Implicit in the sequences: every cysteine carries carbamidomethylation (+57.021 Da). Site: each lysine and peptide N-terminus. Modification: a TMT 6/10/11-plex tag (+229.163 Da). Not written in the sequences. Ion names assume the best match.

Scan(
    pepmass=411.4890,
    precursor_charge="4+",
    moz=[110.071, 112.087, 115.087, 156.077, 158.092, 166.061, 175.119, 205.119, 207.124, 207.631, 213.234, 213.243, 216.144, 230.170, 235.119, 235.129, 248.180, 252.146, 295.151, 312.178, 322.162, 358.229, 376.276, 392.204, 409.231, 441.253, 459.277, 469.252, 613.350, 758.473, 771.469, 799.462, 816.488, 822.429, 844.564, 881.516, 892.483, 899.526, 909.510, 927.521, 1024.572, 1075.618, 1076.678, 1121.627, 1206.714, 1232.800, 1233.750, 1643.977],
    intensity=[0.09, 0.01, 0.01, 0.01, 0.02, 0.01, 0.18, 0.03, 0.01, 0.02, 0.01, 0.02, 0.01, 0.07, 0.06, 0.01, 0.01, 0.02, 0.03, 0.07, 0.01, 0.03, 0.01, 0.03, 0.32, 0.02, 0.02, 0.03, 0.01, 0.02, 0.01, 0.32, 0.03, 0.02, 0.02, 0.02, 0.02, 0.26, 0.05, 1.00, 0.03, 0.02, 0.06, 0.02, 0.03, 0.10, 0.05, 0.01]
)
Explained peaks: b6 (927.521); y3 (409.231); b5 (799.462); a6 (899.526); y1 (175.119); immonium H (110.071); y2 (312.178); intact tag (230.170); int. PH (235.119); b6-18 (909.510); y3-17 (392.204); y3(2+) (205.119); y2-17 (295.151); b1 (358.229); int. PSRQ (469.252); b7 (1024.572); b2 (459.277); y1-17 (158.092); b8 (1121.627); a5 (771.469); immonium R-17 (112.087); int. PH-28 (207.124)
ID: QTPSRQPPLPHR 0.99
Modified residues: only the fixed ones | Calculated mass: 1641.9266 Da | Precursor error: +0.2 ppm | Share of listed intensity explained: 82% | Bonds covered: 9 of 11 | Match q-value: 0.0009 | Protein match: KH domain-containing, RNA-binding, signal transduction-associated protein 1 (KHDRBS1, Q07666) | Location: 32-43 | Taxon: Homo sapiens | Measured neutral mass: 1641.927 Da | Residues the ladder does not order: P3-R5

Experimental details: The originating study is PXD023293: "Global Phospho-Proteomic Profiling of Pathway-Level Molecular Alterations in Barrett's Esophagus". This one is from Homo sapiens. Recorded for this sample: material: esophageal biopsy; multiplexed: Barrett's esophagus, paired adjacent normal and non-Barrett's control biopsies. Proteins were proteolysed with trypsin. Note that the instrument was Q Exactive HF-X. The software merged each recognised isotope cluster into one peak at charge 1.